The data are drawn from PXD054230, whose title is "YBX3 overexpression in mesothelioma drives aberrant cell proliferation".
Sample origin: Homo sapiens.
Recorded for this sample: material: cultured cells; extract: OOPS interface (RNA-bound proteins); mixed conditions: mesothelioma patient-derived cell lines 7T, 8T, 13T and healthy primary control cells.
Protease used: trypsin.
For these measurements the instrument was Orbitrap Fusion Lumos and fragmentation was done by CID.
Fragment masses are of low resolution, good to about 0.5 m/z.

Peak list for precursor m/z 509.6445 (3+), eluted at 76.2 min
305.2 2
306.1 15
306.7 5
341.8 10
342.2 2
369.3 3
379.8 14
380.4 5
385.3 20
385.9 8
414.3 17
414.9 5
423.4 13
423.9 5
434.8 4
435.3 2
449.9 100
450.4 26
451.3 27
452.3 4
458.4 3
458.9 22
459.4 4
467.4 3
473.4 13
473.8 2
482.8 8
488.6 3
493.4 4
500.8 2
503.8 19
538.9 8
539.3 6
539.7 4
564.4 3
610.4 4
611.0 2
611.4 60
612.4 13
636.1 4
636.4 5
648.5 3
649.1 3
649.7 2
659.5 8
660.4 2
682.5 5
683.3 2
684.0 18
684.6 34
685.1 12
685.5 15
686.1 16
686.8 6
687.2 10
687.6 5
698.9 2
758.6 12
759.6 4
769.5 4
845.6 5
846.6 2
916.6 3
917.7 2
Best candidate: (+304.21)-LAAVVSAC(+57.02)K(+304.21), probability 99%
Calculated mass: 1525.9147 Da; Precursor mass error: -2.0 ppm; Explained intensity: 59%; Cleavages seen: 5 of 8; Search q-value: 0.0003; Taxon: Homo sapiens; Observed mass: 1525.912 Da; Stretches of unproven order: L1-V4
Peaks accounted for:
y2++	306.1
y3++	341.8
b5++	379.8
y4++	385.3
b6-H2O++	414.3
b6++	423.4
y5++	434.8
b7-H2O++	449.9
y1	451.3
y1 isotope	452.3
b7++	458.9
p-H2O+++	503.8
y2	611.4
y2 isotope	612.4
b4	659.5
b4 isotope	660.4
y3	682.5
y3 isotope	683.3
b5	758.6
b5 isotope	759.6
y4	769.5
b6	845.6
b6 isotope	846.6
b7	916.6